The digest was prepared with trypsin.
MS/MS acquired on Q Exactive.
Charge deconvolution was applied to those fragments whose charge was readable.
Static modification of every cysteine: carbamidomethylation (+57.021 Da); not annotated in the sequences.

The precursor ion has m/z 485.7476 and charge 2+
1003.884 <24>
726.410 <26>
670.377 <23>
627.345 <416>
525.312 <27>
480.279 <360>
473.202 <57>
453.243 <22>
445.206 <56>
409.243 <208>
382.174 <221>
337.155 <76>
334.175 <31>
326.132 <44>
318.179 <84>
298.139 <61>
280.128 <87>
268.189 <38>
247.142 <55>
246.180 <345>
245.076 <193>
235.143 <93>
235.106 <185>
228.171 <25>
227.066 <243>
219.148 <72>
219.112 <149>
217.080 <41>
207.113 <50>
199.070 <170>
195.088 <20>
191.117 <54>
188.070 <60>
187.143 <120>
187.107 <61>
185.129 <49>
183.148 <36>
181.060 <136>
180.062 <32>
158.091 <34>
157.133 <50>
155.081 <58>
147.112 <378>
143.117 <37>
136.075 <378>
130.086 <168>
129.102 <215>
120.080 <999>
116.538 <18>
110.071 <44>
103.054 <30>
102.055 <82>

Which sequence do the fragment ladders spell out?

From precursor m/z 485.7476 and charge 2+, the neutral mass comes to 969.481 Da.

Take water plus a proton (19.018) as the start and read the y series from the C-terminus:
y1 147.112: +128.094 = K
y2 246.180: +99.068 = V
y3 409.243: +163.063 = Y
y4 480.279: +71.036 = A
y5 627.345: +147.066 = F
y6 726.410: +99.065 = V
Subtract the last y ion from the whole peptide (MH+): 244.08 = perhaps D + E, or M(+15.99) + P (order unknown)

Putting the steps together: [244.08]VFAYVK. This is not a full sequence.

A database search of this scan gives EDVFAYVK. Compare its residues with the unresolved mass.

ED accounts for the 244.08 gap (calc. 244.070).
Calculated mass 969.481 Da; observed 969.481 Da.

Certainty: very strong, 99%
Labelled peaks:
a1 102.055
immonium F 120.080
y1-H2O 129.102
y1-NH3 130.086
immonium Y 136.075
y1 147.112
internal FA-CO 191.117
internal AY-CO 207.113
a2 217.080
internal FA 219.112
internal VF-CO 219.148
b2-H2O 227.066
y2-H2O 228.171
internal AY 235.106
b2 245.076
y2 246.180
internal VF 247.142
internal VFA 318.179
b3-H2O 326.132
internal AYV 334.175
internal FAY 382.174
y3 409.243
b4-H2O 473.202
y4 480.279
y5 627.345
y6 726.410